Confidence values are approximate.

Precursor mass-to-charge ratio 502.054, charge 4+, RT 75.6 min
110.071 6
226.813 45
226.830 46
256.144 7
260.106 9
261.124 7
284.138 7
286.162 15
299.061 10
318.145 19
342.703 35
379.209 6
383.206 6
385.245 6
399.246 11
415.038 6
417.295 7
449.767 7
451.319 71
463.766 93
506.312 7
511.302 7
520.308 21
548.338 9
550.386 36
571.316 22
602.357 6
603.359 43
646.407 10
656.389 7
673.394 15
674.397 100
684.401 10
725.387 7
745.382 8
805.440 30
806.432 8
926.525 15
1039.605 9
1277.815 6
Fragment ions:
| m/z | ion |
|---|---|
| 451.319 | y1 +K(tmtpro) |
| 550.386 | y2 +V |
| 571.316 | b2 +(tmtpro)-EH |
| 286.162 | b2^2+ |
| 684.401 | b3 +I |
| 342.703 | b3^2+ |
| 399.246 | b4^2+ +I |
| 926.525 | b5 +E |
| 463.766 | b5^2+ |
| 1039.605 | b6 +I |
| 520.308 | b6^2+ |
| 511.302 | b6-H2O^2+ |
| 261.124 | PY internal |
| 318.145 | PYG internal |
| 110.071 | immonium H |
Possible sequences:
* (tmtpro)-EHIIEIPYGVVK(tmtpro) (very high)
Formula: C82[13C]14H155N17[15N]4O24 | Share of listed intensity explained: 47% | Cleavages seen: 7 of 11 | Protein: Mannose-1-phosphate guanyltransferase (Bd1685, Q6MME9) | Position in protein: 252-263 | Residues whose order the peaks leave open: E1-H2, P7-V10

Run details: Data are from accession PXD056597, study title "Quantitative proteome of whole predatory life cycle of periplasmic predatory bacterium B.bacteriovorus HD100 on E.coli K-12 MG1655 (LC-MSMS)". The biological source of the sample is Bdellovibrio bacteriovorus HD100. Sample details: strain: HD100 and K-12 MG1655; material: cell pellet; genotype: wild type; medium: Ca/HEPES buffer. The protease used was trypsin. Instrument used: Orbitrap Fusion Lumos.